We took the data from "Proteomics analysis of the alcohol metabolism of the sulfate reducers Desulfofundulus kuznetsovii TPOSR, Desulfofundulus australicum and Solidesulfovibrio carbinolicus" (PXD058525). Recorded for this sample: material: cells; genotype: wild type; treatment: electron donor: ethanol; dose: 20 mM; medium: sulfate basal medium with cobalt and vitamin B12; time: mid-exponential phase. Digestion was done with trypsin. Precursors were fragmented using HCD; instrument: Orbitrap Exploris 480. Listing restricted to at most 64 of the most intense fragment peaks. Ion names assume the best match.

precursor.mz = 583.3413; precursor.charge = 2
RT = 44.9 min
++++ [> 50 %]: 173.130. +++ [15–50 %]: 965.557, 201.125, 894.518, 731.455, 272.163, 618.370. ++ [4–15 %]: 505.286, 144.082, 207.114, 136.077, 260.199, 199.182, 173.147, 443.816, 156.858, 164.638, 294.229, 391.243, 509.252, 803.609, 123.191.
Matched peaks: 260.20 [y2] | 391.24 [y3] | 505.29 [y4] | 618.37 [y5] | 731.46 [y6] | 894.52 [y7] | 965.56 [y8] | 201.13 [b2] | 272.16 [b3] | 173.13 [a2] | 136.08 [imm Y]
Proposed sequence: SLAYLLNMLK, firm, 99%
Chemical formula: C54H92N12O14S | Error: +8.9 ppm | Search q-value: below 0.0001 | Neutral mass: 1164.668 Da | Residues the ladder does not order: S1-L2, L9-K10